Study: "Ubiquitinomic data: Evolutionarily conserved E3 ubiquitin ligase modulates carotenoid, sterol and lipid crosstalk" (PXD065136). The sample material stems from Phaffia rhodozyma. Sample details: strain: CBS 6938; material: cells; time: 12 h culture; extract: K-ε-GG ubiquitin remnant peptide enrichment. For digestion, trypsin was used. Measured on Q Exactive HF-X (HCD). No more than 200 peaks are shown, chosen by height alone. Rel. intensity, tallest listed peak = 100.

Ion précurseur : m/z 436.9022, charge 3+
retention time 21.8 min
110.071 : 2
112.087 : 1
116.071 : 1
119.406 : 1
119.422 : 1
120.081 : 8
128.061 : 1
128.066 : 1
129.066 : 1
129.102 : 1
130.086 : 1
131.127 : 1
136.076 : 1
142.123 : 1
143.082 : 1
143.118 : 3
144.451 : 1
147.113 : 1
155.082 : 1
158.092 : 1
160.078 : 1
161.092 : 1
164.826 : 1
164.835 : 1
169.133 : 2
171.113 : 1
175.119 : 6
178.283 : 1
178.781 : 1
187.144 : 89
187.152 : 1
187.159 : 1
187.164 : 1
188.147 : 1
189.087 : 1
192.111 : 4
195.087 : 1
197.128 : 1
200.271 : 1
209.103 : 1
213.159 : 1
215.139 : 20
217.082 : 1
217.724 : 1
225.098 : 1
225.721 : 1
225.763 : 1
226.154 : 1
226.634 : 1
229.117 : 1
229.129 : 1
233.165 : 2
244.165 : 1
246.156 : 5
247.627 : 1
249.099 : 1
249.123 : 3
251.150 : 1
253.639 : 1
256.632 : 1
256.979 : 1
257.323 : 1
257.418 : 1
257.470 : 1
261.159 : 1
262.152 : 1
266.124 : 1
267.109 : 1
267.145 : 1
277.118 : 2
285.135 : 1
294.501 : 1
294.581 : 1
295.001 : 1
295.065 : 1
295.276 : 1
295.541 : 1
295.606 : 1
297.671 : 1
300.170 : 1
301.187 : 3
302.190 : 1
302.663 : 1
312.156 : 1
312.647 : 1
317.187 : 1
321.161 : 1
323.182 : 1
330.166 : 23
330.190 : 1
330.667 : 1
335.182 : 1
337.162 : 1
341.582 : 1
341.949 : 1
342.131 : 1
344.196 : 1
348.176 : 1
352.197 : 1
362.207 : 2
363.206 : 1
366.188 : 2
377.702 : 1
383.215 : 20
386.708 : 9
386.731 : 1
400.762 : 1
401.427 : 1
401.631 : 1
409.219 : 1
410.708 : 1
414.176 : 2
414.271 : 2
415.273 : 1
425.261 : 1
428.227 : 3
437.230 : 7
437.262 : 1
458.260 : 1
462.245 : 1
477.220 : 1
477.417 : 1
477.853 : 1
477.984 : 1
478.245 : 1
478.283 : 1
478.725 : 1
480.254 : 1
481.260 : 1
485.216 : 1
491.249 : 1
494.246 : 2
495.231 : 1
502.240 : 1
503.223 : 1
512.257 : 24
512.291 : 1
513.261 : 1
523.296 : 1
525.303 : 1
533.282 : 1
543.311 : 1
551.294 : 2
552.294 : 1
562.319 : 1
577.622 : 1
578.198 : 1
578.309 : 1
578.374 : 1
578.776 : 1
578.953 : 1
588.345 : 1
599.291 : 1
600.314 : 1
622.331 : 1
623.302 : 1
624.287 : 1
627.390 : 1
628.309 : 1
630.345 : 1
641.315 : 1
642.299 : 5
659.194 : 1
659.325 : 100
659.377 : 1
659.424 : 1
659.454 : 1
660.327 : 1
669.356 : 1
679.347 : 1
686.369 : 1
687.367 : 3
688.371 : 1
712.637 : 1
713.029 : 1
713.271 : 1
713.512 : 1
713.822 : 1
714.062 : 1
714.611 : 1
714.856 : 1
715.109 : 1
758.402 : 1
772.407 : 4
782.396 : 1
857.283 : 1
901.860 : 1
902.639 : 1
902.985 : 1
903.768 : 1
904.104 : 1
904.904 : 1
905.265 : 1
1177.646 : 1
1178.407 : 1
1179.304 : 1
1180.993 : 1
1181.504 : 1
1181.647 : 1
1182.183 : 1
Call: TIHGAAAGSEIGPK (secure)
Modifications: none; Formula: C56H93N17O19; Theoretical neutral mass: 1307.6834 Da; Explained intensity: 37%; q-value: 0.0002; Source protein: SGNH hydrolase-type esterase domain (A0A0F7SKQ8); Position in protein: 555-568; Species: Phaffia rhodozyma
What each peak is: 147.113 y1 +K | 244.165 y2 +P | 301.187 y3 +G | 414.271 y4 +I | 543.311 y5 +E | 630.345 y6 +S | 687.367 y7 +G | 758.402 y8 +A | 215.139 b2 +TI | 352.197 b3 +H | 409.219 b4 +G | 480.254 b5 +A | 551.294 b6 +A | 622.331 b7 +A | 679.347 b8 +G | 129.102 y1-H2O | 130.086 y1-NH3 | 226.154 y2-H2O | 525.303 y5-H2O | 669.356 y7-H2O | 335.182 y7-H2O 2+ | 197.128 b2-H2O | 462.245 b5-H2O | 533.282 b6-H2O | 267.145 b6-H2O 2+ | 302.663 b7-H2O 2+ | 187.144 a2 | 523.296 a6 | 266.124 internal HGA | 312.156 internal SEI-H2O | 330.166 internal SEI | 337.162 internal HGAA | 110.071 immonium H | 302.190 y3 13C | 415.273 y4 13C | 481.260 b5 13C | 552.294 b6 13C | 688.371 y7 13C
Probable second peptide in the scan: TLFEHAR (2+), giving 175.119 y1 | 246.156 y2 | 362.207 b3 | 383.215 y3 | 491.249 b4 | 512.257 y4 | 628.309 b5 | 659.325 y5 | 772.407 y6